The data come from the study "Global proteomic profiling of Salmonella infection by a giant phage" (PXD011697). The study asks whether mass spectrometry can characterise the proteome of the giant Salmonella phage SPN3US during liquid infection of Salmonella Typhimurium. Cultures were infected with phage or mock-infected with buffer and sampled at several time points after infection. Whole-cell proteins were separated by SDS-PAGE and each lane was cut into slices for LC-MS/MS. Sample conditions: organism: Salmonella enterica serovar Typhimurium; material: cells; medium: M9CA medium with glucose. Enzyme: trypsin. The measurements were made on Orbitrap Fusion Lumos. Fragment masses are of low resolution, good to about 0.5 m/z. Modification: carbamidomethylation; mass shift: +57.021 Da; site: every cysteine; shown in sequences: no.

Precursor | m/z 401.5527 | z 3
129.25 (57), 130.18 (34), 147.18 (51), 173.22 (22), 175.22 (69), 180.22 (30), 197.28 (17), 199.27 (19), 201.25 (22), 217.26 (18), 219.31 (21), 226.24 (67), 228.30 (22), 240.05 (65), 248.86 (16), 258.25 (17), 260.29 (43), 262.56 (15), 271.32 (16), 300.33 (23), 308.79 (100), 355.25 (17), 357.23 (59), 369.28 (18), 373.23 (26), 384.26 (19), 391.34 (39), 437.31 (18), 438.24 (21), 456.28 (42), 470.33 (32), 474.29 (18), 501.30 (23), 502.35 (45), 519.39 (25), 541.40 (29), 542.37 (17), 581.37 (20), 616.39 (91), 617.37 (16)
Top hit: EKESLPQMLK, probability 99%
Modifications: none
Formula: C52H91N13O17S
Calculated mass: 1201.6377 Da
Precursor error: -1.2 ppm
Share of listed intensity explained: 35%
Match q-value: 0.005
Annotated peaks: {"147.18": "y1", "258.25": "b2", "260.29": "y2", "308.79": "y5++", "369.28": "b3-H2O", "391.34": "y3", "456.28": "b4-H2O", "474.29": "b4", "519.39": "y4", "616.39": "y5", "617.37": "y5 isotope"}